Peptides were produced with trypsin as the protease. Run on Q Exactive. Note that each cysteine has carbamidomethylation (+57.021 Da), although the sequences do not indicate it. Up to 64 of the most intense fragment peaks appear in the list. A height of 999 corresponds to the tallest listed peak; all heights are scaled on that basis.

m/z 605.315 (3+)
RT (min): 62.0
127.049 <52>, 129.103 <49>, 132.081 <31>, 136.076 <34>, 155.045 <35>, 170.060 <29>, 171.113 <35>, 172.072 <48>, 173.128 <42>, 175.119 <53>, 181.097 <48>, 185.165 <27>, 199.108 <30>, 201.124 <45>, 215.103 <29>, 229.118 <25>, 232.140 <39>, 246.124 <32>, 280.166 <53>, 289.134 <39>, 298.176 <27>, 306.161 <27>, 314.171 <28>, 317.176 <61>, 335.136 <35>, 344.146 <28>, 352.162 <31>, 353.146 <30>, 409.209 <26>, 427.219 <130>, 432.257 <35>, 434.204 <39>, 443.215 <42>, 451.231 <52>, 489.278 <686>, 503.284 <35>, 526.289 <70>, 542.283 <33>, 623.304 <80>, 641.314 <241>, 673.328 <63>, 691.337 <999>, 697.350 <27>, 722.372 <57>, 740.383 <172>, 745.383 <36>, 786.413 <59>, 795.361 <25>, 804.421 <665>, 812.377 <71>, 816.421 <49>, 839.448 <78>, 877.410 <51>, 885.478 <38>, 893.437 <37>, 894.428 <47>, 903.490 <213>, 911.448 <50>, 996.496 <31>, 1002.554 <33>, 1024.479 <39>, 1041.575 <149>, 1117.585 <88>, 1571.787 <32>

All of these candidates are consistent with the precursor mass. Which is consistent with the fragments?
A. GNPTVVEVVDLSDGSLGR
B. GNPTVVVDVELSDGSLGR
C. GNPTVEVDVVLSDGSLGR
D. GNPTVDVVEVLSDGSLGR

Final answer: C, GNPTVEVDVVLSDGSLGR. The counts of b and y ions that match are 9 for A, 7 for B, 13 for C and 9 for D.

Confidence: 99%
Explained peaks: {"y1": 175.119, "y2": 232.140, "y4": 432.257, "y5": 489.278, "y7": 691.337, "y8": 804.421, "y9": 903.490, "y10": 1002.554, "y11": 1117.585, "b2": 172.072, "b7": 697.350, "b8": 812.377, "b9": 911.448, "y7-H2O": 673.328, "y8-H2O": 786.413, "y9-H2O": 885.478, "b2-NH3": 155.045, "b4-H2O": 352.162, "b4-NH3": 353.146, "b5-H2O": 451.231, "b9-H2O": 893.437, "b9-NH3": 894.428, "internal LG": 171.113, "internal TV-CO": 173.128, "internal PT-H2O": 181.097, "internal PT": 199.108, "internal TV": 201.124, "internal VD": 215.103, "internal VE": 229.118, "internal PTV-H2O": 280.166, "internal PTV": 298.176, "internal VDV": 314.171, "internal EVD": 344.146, "internal PTVE": 427.219, "internal VEVD": 443.215, "internal PTVEV": 526.289, "internal PTVEVD": 641.314}